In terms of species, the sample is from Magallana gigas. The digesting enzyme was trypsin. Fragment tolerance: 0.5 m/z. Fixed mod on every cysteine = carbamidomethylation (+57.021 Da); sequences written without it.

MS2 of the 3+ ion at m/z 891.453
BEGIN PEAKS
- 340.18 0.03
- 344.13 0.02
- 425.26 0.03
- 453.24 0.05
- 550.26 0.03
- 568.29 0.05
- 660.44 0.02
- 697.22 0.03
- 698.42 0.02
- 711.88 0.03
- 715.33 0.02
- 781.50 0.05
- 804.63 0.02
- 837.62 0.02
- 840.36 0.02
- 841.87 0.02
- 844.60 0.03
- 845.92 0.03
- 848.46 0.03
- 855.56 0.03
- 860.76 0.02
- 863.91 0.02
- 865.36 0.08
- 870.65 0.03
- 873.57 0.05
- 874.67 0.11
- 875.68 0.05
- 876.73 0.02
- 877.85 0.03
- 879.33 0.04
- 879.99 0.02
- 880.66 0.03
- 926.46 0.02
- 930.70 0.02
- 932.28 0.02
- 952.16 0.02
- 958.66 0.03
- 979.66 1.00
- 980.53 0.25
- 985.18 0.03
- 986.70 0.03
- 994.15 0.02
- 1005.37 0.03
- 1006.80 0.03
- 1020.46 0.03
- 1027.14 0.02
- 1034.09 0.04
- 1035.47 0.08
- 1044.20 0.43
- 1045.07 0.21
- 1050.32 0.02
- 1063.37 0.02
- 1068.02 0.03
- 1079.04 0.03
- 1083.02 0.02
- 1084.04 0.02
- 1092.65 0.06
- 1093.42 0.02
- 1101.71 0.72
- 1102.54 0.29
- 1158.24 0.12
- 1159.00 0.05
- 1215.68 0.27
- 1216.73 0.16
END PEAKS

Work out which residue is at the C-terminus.
It is lysine (K).

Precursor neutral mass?
2671.337 Da. Working: subtract the proton mass 1.00728 from the m/z, then multiply by 3.

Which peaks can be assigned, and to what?
660.44 y11++
874.67 y15++
979.66 y17++
1044.20 y18++
1101.71 y19++
1158.24 y20++
1215.68 y21++
715.33 b6
865.36 y15-H2O++
340.18 b3-H2O
453.24 b4-H2O
568.29 b5-H2O
1035.47 y18-H2O++ or y18-NH3++

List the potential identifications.
ELDLDEPLGELELIEKLEMMANK (high)

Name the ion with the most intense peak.
That's y17++ at m/z 979.66, in other words the last 17 residues (PLGELELIEKLEMMANK), charge 2+.

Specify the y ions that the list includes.
y11, y15, y17, y18, y19, y20 and y21.